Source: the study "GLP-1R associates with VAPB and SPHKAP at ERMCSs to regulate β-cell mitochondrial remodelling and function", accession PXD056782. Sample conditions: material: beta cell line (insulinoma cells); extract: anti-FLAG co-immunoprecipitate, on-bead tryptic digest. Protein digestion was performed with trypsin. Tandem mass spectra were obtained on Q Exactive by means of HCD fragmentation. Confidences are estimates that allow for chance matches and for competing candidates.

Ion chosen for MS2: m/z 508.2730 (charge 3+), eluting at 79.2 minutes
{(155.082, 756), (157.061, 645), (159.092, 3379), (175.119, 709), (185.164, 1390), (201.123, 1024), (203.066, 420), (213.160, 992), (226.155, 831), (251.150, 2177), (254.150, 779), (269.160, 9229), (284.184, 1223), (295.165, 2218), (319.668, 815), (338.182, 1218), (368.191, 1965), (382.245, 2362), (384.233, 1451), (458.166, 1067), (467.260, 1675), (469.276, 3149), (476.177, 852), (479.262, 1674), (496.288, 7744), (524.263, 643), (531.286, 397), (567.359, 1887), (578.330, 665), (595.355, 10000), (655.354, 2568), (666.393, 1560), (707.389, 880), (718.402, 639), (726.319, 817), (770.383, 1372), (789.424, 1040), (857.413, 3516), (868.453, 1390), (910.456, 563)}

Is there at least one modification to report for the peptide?
Negative.

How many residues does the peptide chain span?
Its length is 14 residues.

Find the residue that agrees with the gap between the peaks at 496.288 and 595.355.
Subtraction gives 99.067, which matches the residue mass of valine (V) (99.068).

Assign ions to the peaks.
155.08 is internal PG; 159.09 is Imm-W; 201.12 is internal SI; 203.07 is internal SD; 226.16 is b2; 251.15 is y2-H2O; 254.15 is internal PGV; 269.16 is y2; 338.18 is internal SIH; 368.19 is internal PGVN; 382.25 is b4; 467.26 is internal PGVNV; 469.28 is y4; 476.18 is internal SDWS; 479.26 is b5-NH3; 496.29 is b5; 524.26 is internal WSIH; 567.36 is a6; 578.33 is b6-NH3; 595.36 is b6; 655.35 is y5; 666.39 is b7; 770.38 is y6; 857.41 is y7; 868.45 is b9

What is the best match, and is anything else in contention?
KPGVNVASDWSIHL (confidence 99%)

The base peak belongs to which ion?
m/z 595.355 corresponds to b6, i.e. the first 6 residues (KPGVNV), charge 1+.

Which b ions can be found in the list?
b2, b4, b5, b6, b7 and b9.

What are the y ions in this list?
y2, y4, y5, y6 and y7.

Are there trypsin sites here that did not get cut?
None present.